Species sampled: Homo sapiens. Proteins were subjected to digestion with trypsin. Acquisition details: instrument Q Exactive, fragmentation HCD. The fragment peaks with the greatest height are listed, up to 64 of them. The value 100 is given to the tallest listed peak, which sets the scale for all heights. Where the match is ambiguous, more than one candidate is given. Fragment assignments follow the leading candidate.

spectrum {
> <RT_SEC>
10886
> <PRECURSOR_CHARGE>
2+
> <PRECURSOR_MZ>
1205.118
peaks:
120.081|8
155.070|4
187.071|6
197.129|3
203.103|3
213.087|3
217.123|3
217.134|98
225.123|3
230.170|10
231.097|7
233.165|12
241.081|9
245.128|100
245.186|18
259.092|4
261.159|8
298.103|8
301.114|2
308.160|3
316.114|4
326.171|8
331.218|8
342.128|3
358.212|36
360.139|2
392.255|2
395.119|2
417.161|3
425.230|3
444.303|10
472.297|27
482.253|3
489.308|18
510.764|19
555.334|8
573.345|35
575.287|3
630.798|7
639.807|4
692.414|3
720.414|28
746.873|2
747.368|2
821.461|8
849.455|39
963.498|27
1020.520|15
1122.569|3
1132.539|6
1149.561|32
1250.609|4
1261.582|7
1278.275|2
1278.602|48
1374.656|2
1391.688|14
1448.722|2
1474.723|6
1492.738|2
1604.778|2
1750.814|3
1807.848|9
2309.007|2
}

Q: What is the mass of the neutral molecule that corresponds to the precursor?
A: First m/z − 1.00728, then × 2: 2408.221 Da.

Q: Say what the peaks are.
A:
imm F 120.081
internal-GE 187.071
internal-TE-CO 203.103
internal-TE-H2O 213.087
internal-PF-CO 217.134
tag ion 230.170
internal-TE 231.097
internal-FL-CO 233.165
internal-EE-H2O 241.081
internal-PF 245.128
y2 245.186
internal-EE 259.092
internal-FL 261.159
internal-GEE-H2O 298.103
internal-ENG 301.114
internal-GEE 316.114
a1 331.218
internal-TEE-H2O 342.128
internal-LPF 358.212
internal-TEE 360.139
y3 392.255
internal-TEEG 417.161
a2 444.303
b2 472.297
y4 489.308
b3-H2O 555.334
b3 573.345
a4 692.414
b4 720.414
a5 821.461
b5 849.455
b6 963.498
b7 1020.520
b8-NH3 1132.539
b8 1149.561
a9 1250.609
b9-NH3 1261.582
b9 1278.602
b10-NH3 1374.656
b10 1391.688
b11-H2O 1474.723
b11 1492.738
b13 1750.814
b14 1807.848

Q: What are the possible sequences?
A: (+229.16)-EITFENGEELTEEGLPFLI
Assignment confidence: 0.99
Other possibilities: nothing close

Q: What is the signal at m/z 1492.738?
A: m/z 1492.738, ion b11, the first 11 residues (EITFENGEELT), charge 1+.

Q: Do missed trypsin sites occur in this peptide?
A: Zero missed sites.